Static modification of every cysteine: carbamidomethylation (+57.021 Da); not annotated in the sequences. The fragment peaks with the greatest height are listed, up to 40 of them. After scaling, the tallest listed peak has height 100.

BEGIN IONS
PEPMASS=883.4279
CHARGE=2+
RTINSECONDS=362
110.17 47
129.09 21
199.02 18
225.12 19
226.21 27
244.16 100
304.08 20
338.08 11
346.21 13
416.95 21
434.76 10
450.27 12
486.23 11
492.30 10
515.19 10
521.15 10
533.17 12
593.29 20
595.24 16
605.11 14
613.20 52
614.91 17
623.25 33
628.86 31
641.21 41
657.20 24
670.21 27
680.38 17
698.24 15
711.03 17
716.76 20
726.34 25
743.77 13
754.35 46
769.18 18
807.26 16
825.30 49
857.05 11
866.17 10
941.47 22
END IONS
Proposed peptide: DTEASHLAPNHTTFPK
Certainty: confident
Modifications: none | Molecular formula: C77H116N22O26 | Monoisotopic mass: 1764.8431 Da | Error: -1.1 ppm | Cleavages seen: 7 of 15 | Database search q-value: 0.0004 | Neutral mass: 1764.841 Da
Assigned peaks: 244.16 y2, 492.30 y4, 593.29 y5, 941.47 y8, 711.03 y13++, 346.21 b3, 641.21 b6, 754.35 b7, 825.30 b8, 129.09 y1-H2O, 226.21 y2-H2O, 199.02 b2-H2O, 486.23 b5-H2O, 623.25 b6-H2O, 807.26 b8-H2O, 613.20 a6, 726.34 a7, 110.17 immonium H

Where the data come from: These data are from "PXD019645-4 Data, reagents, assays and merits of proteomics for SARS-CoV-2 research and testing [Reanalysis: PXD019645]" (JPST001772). Protease: trypsin. The measurements were made on Orbitrap Fusion Lumos. Fragment tolerance: 0.5 m/z.